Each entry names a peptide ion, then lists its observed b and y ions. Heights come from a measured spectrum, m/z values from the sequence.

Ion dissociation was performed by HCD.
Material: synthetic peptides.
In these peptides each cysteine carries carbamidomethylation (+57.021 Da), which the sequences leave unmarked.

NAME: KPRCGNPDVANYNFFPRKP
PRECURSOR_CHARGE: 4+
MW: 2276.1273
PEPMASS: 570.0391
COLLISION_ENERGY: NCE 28
Peak m/z,Height,Annotation
116.071,210,y1
226.155,39,b2
249.163,88,y4++
322.698,95,y5++
357.179,124,b6++
382.256,72,b3
396.232,73,y6++
405.706,51,b7++
458.219,43,b12+++
463.219,280,b8++
496.233,65,b13+++
497.319,999,y4
512.753,264,b9++
522.268,413,y13+++
545.256,116,b14+++
548.272,412,b10++
591.806,68,y9++
605.293,896,b11++
627.325,161,y10++
644.388,456,y5
676.859,100,y11++
686.825,384,b12++
713.351,249,b6
717.018,313,y18+++
721.362,144,b18+++
734.373,107,y12++
743.846,629,b13++
782.899,214,y13++
791.456,371,y6
817.381,295,b14++
905.499,160,y7
END

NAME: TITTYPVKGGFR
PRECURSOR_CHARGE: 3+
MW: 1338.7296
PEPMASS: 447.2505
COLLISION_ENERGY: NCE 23
Peak m/z,Height,Annotation
175.119,6,y1
215.139,134,b2
282.666,5,y5++
316.187,6,b3
380.727,62,y7++
462.259,77,y8++
481.271,5,b9++
512.782,49,y9++
563.306,999,y10++
619.848,23,y11++
663.394,5,y6
760.446,51,y7
923.510,8,y8
END

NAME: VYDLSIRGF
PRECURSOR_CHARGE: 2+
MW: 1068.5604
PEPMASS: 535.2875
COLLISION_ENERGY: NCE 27
Peak m/z,Height,Annotation
166.086,166,y1
223.108,10,y2
263.139,177,b2
378.166,214,b3
379.209,25,y3
485.753,39,y8++
491.250,13,b4
492.293,78,y4
579.325,307,y5
692.409,234,y6
807.436,999,y7
847.467,12,b7
970.499,234,y8
END

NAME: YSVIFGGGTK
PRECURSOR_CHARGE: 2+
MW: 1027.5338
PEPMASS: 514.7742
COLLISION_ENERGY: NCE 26
Peak m/z,Height,Annotation
147.113,7,y1
248.160,7,y2
251.103,450,b2
305.182,7,y3
340.192,31,y7++
350.171,202,b3
362.203,28,y4
389.727,74,y8++
419.225,283,y5
433.243,5,y9++
463.255,76,b4
566.293,881,y6
610.324,10,b5
679.377,999,y7
778.446,861,y8
865.478,514,y9
END

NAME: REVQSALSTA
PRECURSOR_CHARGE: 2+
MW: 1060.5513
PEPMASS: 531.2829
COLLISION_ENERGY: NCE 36
Peak m/z,Height,Annotation
191.103,379,y2
278.135,52,y3
286.151,22,b2
300.659,76,b5++
336.177,23,b6++
385.219,53,b3
392.719,4,b7++
436.235,23,b8++
513.278,169,b4
600.310,342,b5
671.347,999,b6
784.431,451,b7
871.463,199,b8
972.511,8,b9
END

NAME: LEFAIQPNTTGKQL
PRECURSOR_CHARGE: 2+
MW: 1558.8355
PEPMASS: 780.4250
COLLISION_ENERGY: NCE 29
Peak m/z,Height,Annotation
132.102,11,y1
243.134,767,b2
260.160,85,y2
388.255,54,y3
390.202,460,b3
429.738,15,y8++
445.277,158,y4
461.239,648,b4
493.767,15,y9++
546.325,208,y5
550.309,11,y10++
574.324,194,b5
647.372,77,y6
650.848,17,b12++
659.362,48,y12++
702.382,90,b6
714.878,10,b13++
723.883,6,y13++
761.415,41,y7
858.468,999,y8
913.478,4,b8
986.527,142,y9
1014.525,6,b9
1099.611,174,y10
1115.573,5,b10
1170.648,125,y11
1300.690,27,b12
1317.716,105,y12
1446.759,10,y13
END

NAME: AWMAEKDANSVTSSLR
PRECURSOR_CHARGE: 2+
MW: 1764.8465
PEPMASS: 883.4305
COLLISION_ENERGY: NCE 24
Peak m/z,Height,Annotation
258.124,598,b2
389.164,503,b3
460.201,410,b4
563.315,173,y5
589.244,188,b5
689.352,543,y13++
749.415,172,y7
754.872,999,y14++
832.366,350,b7
847.912,135,y15++
863.458,321,y8
903.403,160,b8
934.495,445,y9
1049.522,964,y10
1177.617,613,y11
1306.660,406,y12
END

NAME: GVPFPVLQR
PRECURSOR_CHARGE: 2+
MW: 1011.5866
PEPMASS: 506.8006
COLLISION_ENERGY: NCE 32
Peak m/z,Height,Annotation
157.097,93,b2
175.119,67,y1
254.150,21,b3
303.178,9,y2
306.695,239,y5++
380.229,53,y6++
401.218,4,b4
416.262,36,y3
428.756,130,y7++
612.383,999,y5
759.451,83,y6
856.504,175,y7
END

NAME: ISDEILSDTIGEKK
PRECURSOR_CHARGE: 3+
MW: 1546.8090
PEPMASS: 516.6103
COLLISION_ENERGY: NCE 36
Peak m/z,Height,Annotation
147.113,86,y1
201.123,193,b2
275.208,285,y2
316.150,83,b3
338.205,30,y6++
404.250,42,y3
439.235,34,y8++
445.193,439,b4
461.272,477,y4
495.777,55,y9++
552.319,29,y10++
558.277,119,b5
574.356,175,y5
616.840,12,y11++
671.361,11,b6
675.404,327,y6
717.870,31,y13++
790.430,242,y7
877.463,999,y8
990.547,799,y9
1103.631,157,y10
1232.673,25,y11
END

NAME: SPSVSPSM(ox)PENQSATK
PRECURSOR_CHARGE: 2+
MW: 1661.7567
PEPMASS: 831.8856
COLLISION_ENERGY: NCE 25
Peak m/z,Height,Annotation
147.113,34,y1
185.092,106,b2
248.160,62,y2
272.124,130,b3
319.198,35,y3
371.193,224,b4
406.230,63,y4
458.225,521,b5
534.288,24,y5
555.277,21,b6
603.277,413,y11++
642.309,23,b7
646.793,406,y12++
648.331,49,y6
696.327,63,y13++
739.843,114,y14++
777.374,8,y7
788.370,142,y15++
789.345,176,b8
874.427,469,y8
1015.440,27,b10
1021.462,44,y9
1108.494,63,y10
1129.483,9,b11
1205.547,999,y11
1257.542,30,b12
1292.579,698,y12
1344.574,23,b13
1391.647,48,y13
1415.611,25,b14
1478.679,70,y14
1516.658,9,b15
END